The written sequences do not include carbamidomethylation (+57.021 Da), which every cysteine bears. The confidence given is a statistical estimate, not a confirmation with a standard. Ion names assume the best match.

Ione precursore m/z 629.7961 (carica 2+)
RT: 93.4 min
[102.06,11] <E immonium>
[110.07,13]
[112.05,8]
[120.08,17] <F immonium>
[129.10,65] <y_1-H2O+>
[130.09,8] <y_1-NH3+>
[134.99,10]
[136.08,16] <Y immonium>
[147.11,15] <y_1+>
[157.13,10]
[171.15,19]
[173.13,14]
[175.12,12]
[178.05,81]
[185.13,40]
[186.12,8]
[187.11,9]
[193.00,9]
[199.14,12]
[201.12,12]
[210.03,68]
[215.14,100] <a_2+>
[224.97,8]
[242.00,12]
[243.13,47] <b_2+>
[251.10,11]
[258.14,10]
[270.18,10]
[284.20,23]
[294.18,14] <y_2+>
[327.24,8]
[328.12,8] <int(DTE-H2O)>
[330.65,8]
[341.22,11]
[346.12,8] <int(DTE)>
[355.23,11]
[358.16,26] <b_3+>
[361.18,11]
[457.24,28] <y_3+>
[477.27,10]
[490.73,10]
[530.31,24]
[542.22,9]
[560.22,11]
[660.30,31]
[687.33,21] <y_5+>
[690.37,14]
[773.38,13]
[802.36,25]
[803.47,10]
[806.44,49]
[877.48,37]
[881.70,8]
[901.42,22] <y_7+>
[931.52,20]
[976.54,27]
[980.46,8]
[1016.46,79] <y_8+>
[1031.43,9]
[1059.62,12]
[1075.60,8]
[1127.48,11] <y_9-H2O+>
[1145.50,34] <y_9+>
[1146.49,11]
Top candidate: IEDVDTEYFK (secure, 99%)
Precursor mass error: +0.9 ppm
Bonds covered: 7 of 9
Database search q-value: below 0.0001
Residues whose order the peaks leave open: V4-D5, T6-E7
Another precursor seems to contribute: IAVVAPTYAGGLK/2 at m/z 630.37, with 185.13 [b_2+], 284.20 [b_3+], 806.44 [y_8+], 877.48 [y_9+], 976.54 [y_10+]

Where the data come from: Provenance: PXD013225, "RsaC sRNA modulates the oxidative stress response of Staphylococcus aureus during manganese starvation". Species: Staphylococcus aureus. The study examines how the atypical small RNA RsaC of Staphylococcus aureus controls the oxidative stress response, manganese import and nutritional immunity. Label-free proteomics compared cytoplasmic proteins of tested strains grown for 6 h in BHI or in manganese-depleted (chelex-treated) BHI with or without added MnCl2. Sample conditions: material: cytoplasmic proteins; method: label-free nanoLC-MS/MS. Enzyme: trypsin.